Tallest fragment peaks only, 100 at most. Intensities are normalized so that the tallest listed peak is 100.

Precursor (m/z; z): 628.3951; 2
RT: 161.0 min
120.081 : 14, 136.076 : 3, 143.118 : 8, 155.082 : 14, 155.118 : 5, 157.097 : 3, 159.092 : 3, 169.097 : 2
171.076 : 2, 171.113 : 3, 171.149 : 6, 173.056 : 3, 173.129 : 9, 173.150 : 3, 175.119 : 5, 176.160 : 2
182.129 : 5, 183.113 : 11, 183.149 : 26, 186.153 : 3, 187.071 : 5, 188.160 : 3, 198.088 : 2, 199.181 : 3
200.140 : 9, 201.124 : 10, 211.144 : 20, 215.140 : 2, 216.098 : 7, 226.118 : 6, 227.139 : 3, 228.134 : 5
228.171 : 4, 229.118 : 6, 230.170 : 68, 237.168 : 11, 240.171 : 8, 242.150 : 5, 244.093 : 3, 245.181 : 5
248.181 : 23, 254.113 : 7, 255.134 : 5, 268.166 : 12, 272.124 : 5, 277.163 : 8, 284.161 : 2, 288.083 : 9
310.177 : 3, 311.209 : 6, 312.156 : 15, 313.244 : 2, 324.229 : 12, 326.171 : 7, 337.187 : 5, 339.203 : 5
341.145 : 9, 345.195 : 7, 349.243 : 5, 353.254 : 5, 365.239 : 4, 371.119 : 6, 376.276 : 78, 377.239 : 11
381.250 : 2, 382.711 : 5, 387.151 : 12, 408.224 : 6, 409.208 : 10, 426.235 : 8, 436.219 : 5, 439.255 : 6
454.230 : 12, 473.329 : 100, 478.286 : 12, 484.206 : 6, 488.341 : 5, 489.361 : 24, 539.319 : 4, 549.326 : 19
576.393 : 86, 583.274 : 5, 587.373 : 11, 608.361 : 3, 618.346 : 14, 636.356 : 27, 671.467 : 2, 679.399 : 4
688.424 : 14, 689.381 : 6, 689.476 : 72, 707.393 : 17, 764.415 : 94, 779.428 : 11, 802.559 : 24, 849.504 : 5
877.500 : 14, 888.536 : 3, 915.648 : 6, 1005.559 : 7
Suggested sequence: DAGPLLISLK(tmt)
How sure: high
Not ruled out: none
Mods: a TMT 6/10/11-plex tag on K10; Monoisotopic mass: 1254.7750 Da; Precursor error: +0.5 ppm; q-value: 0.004; From protein: Coronin-1A (CORO1A, P31146); Observed mass: 1254.776 Da; Order not shown by the fragments: D1-A2
Interpreted peaks: 376.28: y1, 489.36: y2, 576.39: y3, 689.48: y4, 802.56: y5, 915.65: y6, 187.07: b2, 244.09: b3, 341.15: b4, 454.23: b5, 671.47: y4-18, 436.22: b5-18, 216.10: a3, 426.24: a5, 226.12: internal AGP, 268.17: internal GPL, 324.23: internal PLL, 339.20: internal AGPL, 381.25: internal GPLL, 230.17: tag ion

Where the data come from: Taxonomy: Homo sapiens. Experimental condition: material: lung tissue; clinical group: never-smoker lung adenocarcinoma without EGFR or ALK alteration; extract: tryptic peptides, high-pH reversed-phase fraction, global proteome; fraction: 2. enzyme=trypsin. Instrument used: Q Exactive. Fragmentation used: HCD.